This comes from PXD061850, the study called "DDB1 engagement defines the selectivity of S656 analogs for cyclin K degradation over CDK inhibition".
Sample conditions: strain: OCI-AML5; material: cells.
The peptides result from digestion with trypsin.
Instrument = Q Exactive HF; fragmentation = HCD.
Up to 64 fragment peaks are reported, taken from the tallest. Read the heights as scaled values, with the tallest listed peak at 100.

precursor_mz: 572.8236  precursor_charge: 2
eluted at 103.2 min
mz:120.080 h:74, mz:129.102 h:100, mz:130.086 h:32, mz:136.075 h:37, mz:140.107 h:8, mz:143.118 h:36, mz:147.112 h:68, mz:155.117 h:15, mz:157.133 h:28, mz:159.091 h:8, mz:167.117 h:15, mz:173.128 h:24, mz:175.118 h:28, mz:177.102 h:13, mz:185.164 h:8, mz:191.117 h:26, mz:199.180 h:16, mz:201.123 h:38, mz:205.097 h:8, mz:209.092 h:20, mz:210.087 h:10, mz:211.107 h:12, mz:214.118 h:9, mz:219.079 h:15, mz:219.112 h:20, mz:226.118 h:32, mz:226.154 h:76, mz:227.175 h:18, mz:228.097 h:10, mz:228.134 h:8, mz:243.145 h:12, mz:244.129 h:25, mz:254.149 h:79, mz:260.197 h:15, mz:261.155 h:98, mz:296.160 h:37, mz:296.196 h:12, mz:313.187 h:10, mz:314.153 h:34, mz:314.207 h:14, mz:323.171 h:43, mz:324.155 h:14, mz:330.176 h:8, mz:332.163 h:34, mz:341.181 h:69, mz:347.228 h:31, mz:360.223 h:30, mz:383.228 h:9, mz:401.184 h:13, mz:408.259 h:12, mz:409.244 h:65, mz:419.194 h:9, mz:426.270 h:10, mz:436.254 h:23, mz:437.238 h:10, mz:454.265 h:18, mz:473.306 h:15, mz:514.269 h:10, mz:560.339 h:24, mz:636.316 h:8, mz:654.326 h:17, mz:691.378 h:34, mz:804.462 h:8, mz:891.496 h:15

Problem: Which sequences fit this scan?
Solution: [+26.0157]-LNSLMSLVNK
Reliability: high

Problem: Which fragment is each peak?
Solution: 129.102 -> y1-H2O+, 130.086 -> y1-NH3+, 140.107 -> b1+, 147.112 -> y1+, 173.128 -> SL-CO internal, 201.123 -> SL internal, 214.118 -> VN internal, 219.079 -> MS internal, 226.154 -> a2+, 243.145 -> y2-H2O+, 244.129 -> y2-NH3+, 254.149 -> b2+, 261.155 -> y2+, 313.187 -> a3+, 314.153 -> SLM-H2O internal, 323.171 -> b3-H2O+, 324.155 -> b3-NH3+, 332.163 -> SLM internal, 341.181 -> b3+, 360.223 -> y3+, 419.194 -> SLMS internal, 426.270 -> a4+, 436.254 -> b4-H2O+, 437.238 -> b4-NH3+, 454.265 -> b4+, 473.306 -> y4+, 560.339 -> y5+, 654.326 -> b6-H2O+, 691.378 -> y6+, 804.462 -> y7+, 891.496 -> y8+